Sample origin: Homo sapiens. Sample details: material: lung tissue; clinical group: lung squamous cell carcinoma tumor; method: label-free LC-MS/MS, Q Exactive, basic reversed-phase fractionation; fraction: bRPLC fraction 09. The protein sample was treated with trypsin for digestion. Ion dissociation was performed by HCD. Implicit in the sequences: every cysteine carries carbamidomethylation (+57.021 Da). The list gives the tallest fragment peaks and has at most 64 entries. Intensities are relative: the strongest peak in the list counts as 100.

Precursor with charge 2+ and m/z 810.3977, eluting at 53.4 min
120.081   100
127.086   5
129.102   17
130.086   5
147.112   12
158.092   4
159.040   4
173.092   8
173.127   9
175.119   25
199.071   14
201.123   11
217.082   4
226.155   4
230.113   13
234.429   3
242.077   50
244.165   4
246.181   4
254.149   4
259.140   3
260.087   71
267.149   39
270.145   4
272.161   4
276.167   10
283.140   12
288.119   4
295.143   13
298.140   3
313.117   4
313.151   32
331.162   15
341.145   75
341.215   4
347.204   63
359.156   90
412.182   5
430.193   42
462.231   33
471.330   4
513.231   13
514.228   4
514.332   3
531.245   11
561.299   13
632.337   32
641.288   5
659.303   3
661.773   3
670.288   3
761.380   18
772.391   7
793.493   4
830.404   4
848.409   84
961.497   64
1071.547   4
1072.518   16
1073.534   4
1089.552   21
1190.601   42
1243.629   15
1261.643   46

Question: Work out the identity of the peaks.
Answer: 175.119 y1; 276.167 y2; 347.204 y3; 462.231 y4; 561.299 y5; 632.337 y6; 761.380 y7; 848.409 y8; 961.497 y9; 1089.552 y10; 1190.601 y11; 1261.643 y12; 159.040 b1; 260.087 b2; 359.156 b3; 430.193 b4; 531.245 b5; 659.303 b6; 158.092 y1-NH3; 259.140 y2-NH3; 830.404 y8-H2O; 1071.547 y10-H2O; 1072.518 y10-NH3; 1243.629 y12-H2O; 242.077 b2-H2O; 341.145 b3-H2O; 412.182 b4-H2O; 513.231 b5-H2O; 641.288 b6-H2O; 331.162 a3; 173.092 internal AT; 173.127 internal TV-CO; 199.071 internal SE-H2O; 201.123 internal TV; 217.082 internal SE; 230.113 internal TQ; 254.149 internal TVA-H2O; 272.161 internal TVA; 288.119 internal SEA

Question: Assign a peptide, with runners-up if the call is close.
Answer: (+43.01)-DTVATQLSEAVDATR, probability 99%

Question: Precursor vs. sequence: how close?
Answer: +0.6 ppm, based on a calculated m/z of 810.3972.

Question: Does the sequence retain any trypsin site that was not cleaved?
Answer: Zero.

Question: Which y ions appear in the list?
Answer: y1, y2, y3, y4, y5, y6, y7, y8, y9, y10, y11 and y12.